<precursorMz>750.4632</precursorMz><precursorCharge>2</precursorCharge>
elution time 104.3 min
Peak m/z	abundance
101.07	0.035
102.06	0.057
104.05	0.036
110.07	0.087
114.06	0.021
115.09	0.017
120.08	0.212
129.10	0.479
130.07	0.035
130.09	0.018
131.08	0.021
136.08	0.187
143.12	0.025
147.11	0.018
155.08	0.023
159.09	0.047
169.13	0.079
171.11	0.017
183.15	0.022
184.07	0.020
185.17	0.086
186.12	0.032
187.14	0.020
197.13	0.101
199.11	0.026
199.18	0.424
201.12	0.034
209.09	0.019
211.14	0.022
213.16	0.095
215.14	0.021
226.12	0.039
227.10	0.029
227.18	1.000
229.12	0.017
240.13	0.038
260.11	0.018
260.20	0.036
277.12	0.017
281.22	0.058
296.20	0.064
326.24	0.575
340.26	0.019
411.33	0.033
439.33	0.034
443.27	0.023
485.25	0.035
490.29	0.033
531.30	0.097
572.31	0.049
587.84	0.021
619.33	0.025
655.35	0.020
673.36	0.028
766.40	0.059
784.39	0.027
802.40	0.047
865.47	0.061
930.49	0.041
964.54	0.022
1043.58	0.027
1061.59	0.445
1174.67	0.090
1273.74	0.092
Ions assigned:
y2 +KL: 260.20
y4 +TE: 490.29
y5 +E: 619.33
y6 +F: 766.40
y7 +V: 865.47
y8 +V: 964.54
y9 +P: 1061.59
y9²⁺: 531.30
y10 +L: 1174.67
y10²⁺: 587.84
y11 +V: 1273.74
b2 +IL: 227.18
b3 +V: 326.24
b4 +L: 439.33
y9-H2O: 1043.58
a2: 199.18
a4: 411.33
internal-PV-CO: 169.13
internal-LP-CO: 183.15
internal-LV-CO: 185.17
internal-PV: 197.13
internal-LP: 211.14
internal-LV: 213.16
internal-FE: 277.12
internal-PVV: 296.20
internal-PVVF: 443.27
internal-PVVFE: 572.31
internal-PVVFET: 673.36
immonium E: 102.06
immonium F: 120.08
Sequence: ILVLPVVFETEKL (prob. 0.99)
Elemental formula: C73H122N14O19 | Precursor error: +7.2 ppm | Matched intensity: 71% | Bond coverage: 9 of 12 | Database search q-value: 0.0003 | Source protein: Mitochondrial import receptor subunit TOM22 homolog (Tomm22, Q9CPQ3) | Order not shown by the fragments: T10-E11, K12-L13

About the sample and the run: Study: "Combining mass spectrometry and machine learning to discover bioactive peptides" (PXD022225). The sample derives from Mus musculus. Experimental condition: material: brain; strain: C57BL/KS; genotype: Lepr db/+; health: lean control; time: age 15 weeks. No protease was used to prepare these peptides. Fragmentation technique: HCD.